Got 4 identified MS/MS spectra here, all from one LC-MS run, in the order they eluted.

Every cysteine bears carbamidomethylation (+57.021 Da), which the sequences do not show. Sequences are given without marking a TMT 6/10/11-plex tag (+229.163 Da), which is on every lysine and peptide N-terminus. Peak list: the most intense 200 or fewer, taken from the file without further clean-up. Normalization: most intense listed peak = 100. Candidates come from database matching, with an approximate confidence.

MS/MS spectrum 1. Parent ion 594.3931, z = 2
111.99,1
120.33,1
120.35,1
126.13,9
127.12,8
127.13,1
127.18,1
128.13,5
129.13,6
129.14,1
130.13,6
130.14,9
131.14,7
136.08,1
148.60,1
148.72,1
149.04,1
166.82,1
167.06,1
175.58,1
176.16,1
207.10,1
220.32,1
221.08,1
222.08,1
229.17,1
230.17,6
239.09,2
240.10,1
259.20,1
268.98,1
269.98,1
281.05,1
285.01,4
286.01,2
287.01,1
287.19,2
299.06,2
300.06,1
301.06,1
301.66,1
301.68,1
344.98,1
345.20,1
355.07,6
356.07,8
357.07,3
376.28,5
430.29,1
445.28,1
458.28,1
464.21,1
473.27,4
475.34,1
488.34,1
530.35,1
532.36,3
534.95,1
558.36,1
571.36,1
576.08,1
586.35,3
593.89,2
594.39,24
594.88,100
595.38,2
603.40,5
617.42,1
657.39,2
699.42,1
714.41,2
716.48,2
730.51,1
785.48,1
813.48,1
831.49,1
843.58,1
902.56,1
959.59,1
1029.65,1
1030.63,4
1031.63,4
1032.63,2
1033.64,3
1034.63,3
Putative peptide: DLIGAIK (confidence 0.90)
Bond coverage: 5 of 6
Precursor neutral mass: 1186.772 Da
Order taken from the database: G4-A5
Peak identities: y1+ = 376.28, y4+ = 617.42, y6+ = 843.58, b1+ = 345.20, b2+ = 458.28, b3+ = 571.36, b5+ = 699.42, a2+ = 430.29, parent++ = 594.39, whole tag = 230.17, tag reporter = 126.13, tag reporter = 127.12, tag reporter = 127.13, tag reporter = 128.13, tag reporter = 129.13, tag reporter = 129.14, tag reporter = 130.13, tag reporter = 130.14, tag reporter = 131.14
Apparently also in the isolation window: GWLAGVK, charge 2, m/z 594.88; its peaks: b2+ = 473.27, y2+ = 475.34, y3+ = 532.36, b3+ = 586.35, y4+ = 603.40, b4+ = 657.39, b5+ = 714.41, y5+ = 716.48, b6+ = 813.48, y6+ = 902.56

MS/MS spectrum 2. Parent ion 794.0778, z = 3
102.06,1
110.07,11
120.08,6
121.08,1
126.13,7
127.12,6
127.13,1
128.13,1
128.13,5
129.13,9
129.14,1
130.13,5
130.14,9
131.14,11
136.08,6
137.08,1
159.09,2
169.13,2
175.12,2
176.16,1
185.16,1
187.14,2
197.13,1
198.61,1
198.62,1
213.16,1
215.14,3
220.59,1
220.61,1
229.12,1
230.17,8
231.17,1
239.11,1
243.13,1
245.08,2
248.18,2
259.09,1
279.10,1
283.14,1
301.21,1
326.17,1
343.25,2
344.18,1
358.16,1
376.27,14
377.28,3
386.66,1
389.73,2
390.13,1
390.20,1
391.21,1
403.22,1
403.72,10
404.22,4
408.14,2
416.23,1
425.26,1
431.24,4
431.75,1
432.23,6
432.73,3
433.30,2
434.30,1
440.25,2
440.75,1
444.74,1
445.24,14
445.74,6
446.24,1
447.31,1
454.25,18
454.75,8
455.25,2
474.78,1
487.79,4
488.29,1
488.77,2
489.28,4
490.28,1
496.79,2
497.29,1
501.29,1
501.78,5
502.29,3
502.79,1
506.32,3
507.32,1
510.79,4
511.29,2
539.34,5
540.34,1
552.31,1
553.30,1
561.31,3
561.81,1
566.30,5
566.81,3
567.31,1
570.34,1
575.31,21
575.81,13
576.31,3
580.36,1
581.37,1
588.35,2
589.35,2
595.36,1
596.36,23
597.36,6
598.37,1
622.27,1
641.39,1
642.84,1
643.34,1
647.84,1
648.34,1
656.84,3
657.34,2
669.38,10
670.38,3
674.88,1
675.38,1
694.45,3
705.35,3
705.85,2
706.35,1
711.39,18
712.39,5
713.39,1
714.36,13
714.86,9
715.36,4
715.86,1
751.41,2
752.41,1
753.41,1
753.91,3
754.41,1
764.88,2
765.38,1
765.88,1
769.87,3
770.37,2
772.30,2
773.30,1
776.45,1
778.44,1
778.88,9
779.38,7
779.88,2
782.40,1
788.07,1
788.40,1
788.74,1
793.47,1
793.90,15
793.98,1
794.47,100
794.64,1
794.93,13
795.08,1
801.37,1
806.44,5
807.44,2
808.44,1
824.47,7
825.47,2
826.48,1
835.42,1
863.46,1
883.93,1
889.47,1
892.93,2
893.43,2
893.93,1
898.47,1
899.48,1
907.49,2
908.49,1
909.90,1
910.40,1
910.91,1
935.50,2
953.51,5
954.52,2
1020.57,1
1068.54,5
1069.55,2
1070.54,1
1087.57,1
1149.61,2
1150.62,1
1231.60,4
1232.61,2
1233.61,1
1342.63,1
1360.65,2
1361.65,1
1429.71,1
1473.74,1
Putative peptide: LYYHTLEYDELDGYK (confidence 0.99)
Bond coverage: 14 of 14
Precursor neutral mass: 2379.212 Da
Order taken from the database: none
Peak identities: y1+ = 376.27, y2+ = 539.34, y3+ = 596.36, y4+ = 711.39, y5+ = 824.47, y6+ = 953.51, y7+ = 1068.54, y8+ = 1231.60, y9+ = 1360.65, y10+ = 1473.74, b1+ = 343.25, b2+ = 506.32, b3+ = 669.38, b4+ = 806.44, b4++ = 403.72, b5+ = 907.49, b5++ = 454.25, b6+ = 1020.57, b6++ = 510.79, b7+ = 1149.61, b7++ = 575.31, b8++ = 656.84, b9++ = 714.36, b10++ = 778.88, b11++ = 835.42, b12++ = 892.93, y6-H2O+ = 935.50, y9-H2O+ = 1342.63, b5-H2O+ = 889.47, b5-H2O++ = 445.24, b6-H2O++ = 501.78, b7-H2O++ = 566.30, b8-H2O++ = 647.84, b9-H2O++ = 705.35, b10-H2O++ = 769.87, b12-H2O++ = 883.93, a3+ = 641.39, a4+ = 778.44, parent-H2O+++ = 788.07, parent-NH3+++ = 788.40, TL-CO internal = 187.14, TL-H2O internal = 197.13, TL internal = 215.14, LD internal = 229.12, HT internal = 239.11, LE internal = 243.13, DE internal = 245.08, YD internal = 279.10, TLE-H2O internal = 326.17, TLE internal = 344.18, DEL internal = 358.16, EYD-H2O internal = 390.13, EYD internal = 408.14, E immonium = 102.06, H immonium = 110.07, Y immonium = 136.08, whole tag = 230.17, tag reporter = 126.13, tag reporter = 127.12, tag reporter = 127.13, tag reporter = 128.13, tag reporter = 128.13, tag reporter = 129.13, tag reporter = 129.14, tag reporter = 130.13, tag reporter = 130.14, tag reporter = 131.14, Y immonium 13C = 137.08, whole tag 13C = 231.17, y1+ 13C = 377.28, b4++ 13C = 404.22, b5-H2O++ 13C = 445.74, b5-H2O++ 13C2 = 446.24, b5++ 13C = 454.75, b5++ 13C2 = 455.25, b6-H2O++ 13C = 502.29, b6-H2O++ 13C2 = 502.79, b2+ 13C = 507.32, b6++ 13C = 511.29, y2+ 13C = 540.34, b7-H2O++ 13C = 566.81, b7-H2O++ 13C2 = 567.31, b7++ 13C = 575.81, b7++ 13C2 = 576.31, y3+ 13C = 597.36, y3+ 13C2 = 598.37, b8-H2O++ 13C = 648.34, b8++ 13C = 657.34, b3+ 13C = 670.38, b9-H2O++ 13C = 705.85, b9-H2O++ 13C2 = 706.35, y4+ 13C = 712.39, y4+ 13C2 = 713.39, b9++ 13C = 714.86, b9++ 13C2 = 715.36, b9++ 13C3 = 715.86, b10-H2O++ 13C = 770.37, b10++ 13C = 779.38, b10++ 13C2 = 779.88, parent-NH3+++ 13C = 788.74, b4+ 13C = 807.44, b4+ 13C2 = 808.44, y5+ 13C = 825.47, y5+ 13C2 = 826.48, b12++ 13C = 893.43, b12++ 13C2 = 893.93, b5+ 13C = 908.49, y6+ 13C = 954.52, y7+ 13C = 1069.55, b7+ 13C = 1150.62, y8+ 13C = 1232.61, y8+ 13C2 = 1233.61, y9+ 13C = 1361.65

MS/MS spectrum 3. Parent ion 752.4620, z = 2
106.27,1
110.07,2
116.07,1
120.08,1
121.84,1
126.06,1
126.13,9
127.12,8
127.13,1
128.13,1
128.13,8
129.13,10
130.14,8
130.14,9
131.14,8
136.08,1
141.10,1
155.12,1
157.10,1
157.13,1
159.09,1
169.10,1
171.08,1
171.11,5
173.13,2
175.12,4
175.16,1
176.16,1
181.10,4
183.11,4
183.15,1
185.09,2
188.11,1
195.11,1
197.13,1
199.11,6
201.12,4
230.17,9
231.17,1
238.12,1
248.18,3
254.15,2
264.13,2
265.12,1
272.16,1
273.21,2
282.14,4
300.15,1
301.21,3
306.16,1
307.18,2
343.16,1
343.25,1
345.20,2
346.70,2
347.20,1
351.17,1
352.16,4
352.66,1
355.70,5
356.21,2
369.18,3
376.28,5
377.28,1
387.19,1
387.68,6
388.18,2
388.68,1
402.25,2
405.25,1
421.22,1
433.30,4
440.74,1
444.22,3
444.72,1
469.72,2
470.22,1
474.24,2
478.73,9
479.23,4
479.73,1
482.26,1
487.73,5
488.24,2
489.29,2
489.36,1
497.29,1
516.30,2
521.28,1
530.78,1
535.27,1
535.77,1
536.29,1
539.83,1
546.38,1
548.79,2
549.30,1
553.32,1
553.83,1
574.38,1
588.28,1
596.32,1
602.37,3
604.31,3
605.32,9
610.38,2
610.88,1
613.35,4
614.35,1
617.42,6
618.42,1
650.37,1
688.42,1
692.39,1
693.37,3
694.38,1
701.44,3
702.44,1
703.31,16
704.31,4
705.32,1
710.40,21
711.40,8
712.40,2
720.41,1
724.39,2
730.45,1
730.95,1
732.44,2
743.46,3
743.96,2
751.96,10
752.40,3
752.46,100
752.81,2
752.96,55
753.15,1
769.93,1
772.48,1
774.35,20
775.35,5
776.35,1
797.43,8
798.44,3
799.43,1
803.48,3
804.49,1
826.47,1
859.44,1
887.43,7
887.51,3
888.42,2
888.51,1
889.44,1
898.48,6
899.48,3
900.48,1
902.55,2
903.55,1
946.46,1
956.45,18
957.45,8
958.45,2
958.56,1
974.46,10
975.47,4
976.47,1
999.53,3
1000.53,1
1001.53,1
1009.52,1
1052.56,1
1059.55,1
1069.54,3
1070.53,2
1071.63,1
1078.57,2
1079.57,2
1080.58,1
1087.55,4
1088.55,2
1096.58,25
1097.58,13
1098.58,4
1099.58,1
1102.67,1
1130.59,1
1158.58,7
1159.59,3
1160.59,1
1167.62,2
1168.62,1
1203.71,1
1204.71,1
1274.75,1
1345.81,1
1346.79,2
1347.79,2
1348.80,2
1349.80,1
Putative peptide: ATSLVADALGK (confidence 0.90)
Bond coverage: 10 of 10
Precursor neutral mass: 1502.909 Da
Order taken from the database: none
Peak identities: y1+ = 376.28, y2+ = 433.30, y3+ = 546.38, y4+ = 617.42, y5+ = 732.44, y6+ = 803.48, y7+ = 902.55, y9+ = 1102.67, y10+ = 1203.71, b1+ = 301.21, b2+ = 402.25, b3+ = 489.29, b4+ = 602.37, b5+ = 701.44, b6+ = 772.48, b7+ = 887.51, b9+ = 1071.63, a1+ = 273.21, a4+ = 574.38, parent-H2O++ = 743.46, parent++ = 752.46, whole tag = 230.17, tag reporter = 126.13, tag reporter = 127.12, tag reporter = 127.13, tag reporter = 128.13, tag reporter = 128.13, tag reporter = 129.13, tag reporter = 130.14, tag reporter = 130.14, tag reporter = 131.14, whole tag 13C = 231.17, y1+ 13C = 377.28, y4+ 13C = 618.42, b5+ 13C = 702.44, parent-H2O++ 13C = 743.96, parent++ 13C = 752.96, y6+ 13C = 804.49, b7+ 13C = 888.51, y7+ 13C = 903.55, y10+ 13C = 1204.71
Apparently also in the isolation window: DENDALSLAPTTSPPPLMR, charge 3, m/z 752.06; its peaks: y1+ = 175.12, y2+ = 306.16, b2+ = 474.24, y4+ = 516.30, b3+ = 588.28, y5+ = 613.35, b4+ = 703.31, y6+ = 710.40, b5+ = 774.35, y7+ = 797.43, b6+ = 887.43, y8+ = 898.48, b7+ = 974.46, y9+ = 999.53, b8+ = 1087.55, y10+ = 1096.58, b9+ = 1158.58, y11+ = 1167.62

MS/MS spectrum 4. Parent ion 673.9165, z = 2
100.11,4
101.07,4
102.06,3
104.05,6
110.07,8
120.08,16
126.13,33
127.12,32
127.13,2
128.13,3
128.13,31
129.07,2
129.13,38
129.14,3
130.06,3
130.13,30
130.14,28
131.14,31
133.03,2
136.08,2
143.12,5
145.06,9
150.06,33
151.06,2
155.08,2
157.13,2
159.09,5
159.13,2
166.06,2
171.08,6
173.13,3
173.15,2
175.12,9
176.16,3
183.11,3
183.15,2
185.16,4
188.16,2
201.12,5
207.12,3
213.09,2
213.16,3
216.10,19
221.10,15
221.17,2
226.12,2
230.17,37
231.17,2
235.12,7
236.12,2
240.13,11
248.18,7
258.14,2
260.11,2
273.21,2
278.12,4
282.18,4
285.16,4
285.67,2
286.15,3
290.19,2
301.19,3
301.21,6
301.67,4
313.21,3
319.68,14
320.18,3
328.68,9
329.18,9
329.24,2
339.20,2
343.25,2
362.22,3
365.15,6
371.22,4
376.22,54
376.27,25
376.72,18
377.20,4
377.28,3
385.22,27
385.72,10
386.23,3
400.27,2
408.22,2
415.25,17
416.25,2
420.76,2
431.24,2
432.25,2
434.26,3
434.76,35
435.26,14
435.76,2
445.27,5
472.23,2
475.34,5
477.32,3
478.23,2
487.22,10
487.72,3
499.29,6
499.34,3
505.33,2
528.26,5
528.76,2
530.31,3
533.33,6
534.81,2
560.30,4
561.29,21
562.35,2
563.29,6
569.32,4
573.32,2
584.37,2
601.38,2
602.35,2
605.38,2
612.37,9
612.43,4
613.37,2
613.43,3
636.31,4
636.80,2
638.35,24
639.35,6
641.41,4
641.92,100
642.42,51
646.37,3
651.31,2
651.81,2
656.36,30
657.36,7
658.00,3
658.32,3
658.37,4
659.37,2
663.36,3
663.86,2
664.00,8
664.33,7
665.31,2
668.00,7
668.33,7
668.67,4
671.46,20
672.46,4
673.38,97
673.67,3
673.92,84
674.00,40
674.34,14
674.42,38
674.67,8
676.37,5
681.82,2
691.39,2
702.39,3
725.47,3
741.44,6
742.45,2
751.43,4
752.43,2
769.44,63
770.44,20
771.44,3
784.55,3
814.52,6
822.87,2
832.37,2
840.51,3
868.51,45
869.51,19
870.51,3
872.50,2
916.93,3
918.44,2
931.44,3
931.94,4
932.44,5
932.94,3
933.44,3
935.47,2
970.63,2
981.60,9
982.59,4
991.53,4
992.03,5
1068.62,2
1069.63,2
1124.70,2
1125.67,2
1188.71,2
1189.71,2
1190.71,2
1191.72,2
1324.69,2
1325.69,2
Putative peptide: M[+15.9949]WLPVVK (confidence 0.90)
Bond coverage: 5 of 6
Precursor neutral mass: 1345.818 Da
Order taken from the database: P4-V5
Peak identities: y1+ = 376.27, y2+ = 475.34, y4+ = 671.46, y5+ = 784.55, y6+ = 970.63, b1+ = 377.20, b2+ = 563.29, b3+ = 676.37, b2-CH4SO+ = 499.29, b3-CH4SO+ = 612.37, parent-CH4SO++ = 641.92, parent++ = 673.92, M immonium = 104.05, W immonium = 159.09, whole tag = 230.17, tag reporter = 126.13, tag reporter = 127.12, tag reporter = 127.13, tag reporter = 128.13, tag reporter = 128.13, tag reporter = 129.13, tag reporter = 129.14, tag reporter = 130.13, tag reporter = 130.14, tag reporter = 131.14, whole tag 13C = 231.17, y1+ 13C = 377.28, b3-CH4SO+ 13C = 613.37, parent-CH4SO++ 13C = 642.42, y4+ 13C = 672.46, parent++ 13C = 674.42

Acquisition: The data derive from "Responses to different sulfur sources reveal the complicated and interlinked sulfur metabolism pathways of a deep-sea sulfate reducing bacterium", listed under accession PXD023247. In terms of species, the sample is from Oceanidesulfovibrio marinus. Cells lysed by sonication in 8 M urea; reduced, alkylated, trypsin digested; TMT labelled, pooled; high-pH reverse-phase fractionation; nanoLC-MS/MS on Q Exactive Plus, NSI positive mode, data-dependent acquisition. Conditions of this sample: run type: fraction series; strain: CS1; material: cells. Digestion of the proteins employed trypsin. The fragmentation method was HCD, and the measurements were made on Q Exactive Plus.